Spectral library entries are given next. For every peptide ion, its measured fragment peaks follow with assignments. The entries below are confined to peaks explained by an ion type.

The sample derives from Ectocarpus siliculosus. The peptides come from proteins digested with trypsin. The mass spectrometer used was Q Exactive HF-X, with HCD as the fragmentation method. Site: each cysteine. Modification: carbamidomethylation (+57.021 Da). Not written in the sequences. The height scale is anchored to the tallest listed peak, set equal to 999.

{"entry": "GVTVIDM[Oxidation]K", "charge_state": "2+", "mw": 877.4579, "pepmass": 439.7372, "mz_values": [72.082, 74.061, 84.082, 86.097, 129.103, 130.087, 147.113, 157.098, 173.129, 183.113, 201.124, 230.151, 240.135, 258.145, 294.149, 345.179, 409.175, 430.730, 458.261, 522.260, 557.331, 621.323, 658.380, 722.379], "intensity_values": [221, 85, 127, 296, 999, 50, 93, 244, 290, 63, 158, 87, 98, 77, 213, 44, 115, 39, 96, 238, 40, 51, 77, 55], "label": ["immonium V", "immonium T", "immonium K-NH3", "immonium L/I", "a2", "y1-NH3", "y1", "b2", "internal VT-CO", "internal VT-H2O", "internal VT", "a3", "b3-H2O", "b3", "y2", "y3-CH4SO", "y3", "precursor-H2O(2+)", "y4-CH4SO", "y4", "y5-CH4SO", "y5", "y6-CH4SO", "y6"]}
Estimated probability: 99%

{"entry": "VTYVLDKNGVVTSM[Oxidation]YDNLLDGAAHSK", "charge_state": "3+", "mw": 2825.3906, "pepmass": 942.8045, "mz_values": [201.122, 234.146, 346.176, 364.187, 371.203, 435.263, 442.242, 463.255, 570.303, 652.316, 685.325, 798.409, 933.511, 990.512, 1025.536, 1089.598, 1140.567, 1182.579, 1188.660, 1303.638], "intensity_values": [125, 79, 280, 160, 124, 78, 126, 146, 336, 86, 306, 387, 999, 124, 150, 250, 247, 90, 84, 236], "label": ["b2", "y2", "b3-H2O", "b3", "y3", "a4", "y4", "b4", "y6", "y12(2+)", "y7", "y8", "b8", "b9", "y10", "b10", "y11", "y22(2+)", "b11", "y12"]}
Estimated probability: 99%

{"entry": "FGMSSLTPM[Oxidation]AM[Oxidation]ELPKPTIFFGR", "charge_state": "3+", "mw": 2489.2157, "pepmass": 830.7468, "mz_values": [201.123, 205.097, 219.080, 226.155, 336.136, 405.156, 526.274, 705.291, 761.901, 837.461, 851.952, 883.951, 902.475, 934.475, 991.017, 1002.528, 1034.538, 1046.046, 1046.550, 1062.609, 1078.051, 1078.550, 1175.696, 1304.734], "intensity_values": [96, 322, 89, 104, 117, 102, 102, 114, 104, 468, 995, 999, 447, 410, 111, 147, 126, 142, 208, 921, 116, 179, 155, 107], "label": ["internal SL", "b2", "internal MS", "internal PK", "b3", "b4-H2O", "y4", "internal PM[Oxidation]AM[Oxidation]EL", "y13(2+)", "y7", "y15-CH4SO(2+)", "y15(2+)", "y16-CH4SO(2+)", "y16(2+)", "y17(2+)", "y18-CH4SO(2+)", "y18(2+)", "y19-CH4SO(2+)", "y19-CH4SO(2+) 13C", "y9", "y19(2+)", "y19(2+) 13C", "y10", "y11"]}
Estimated probability: 99%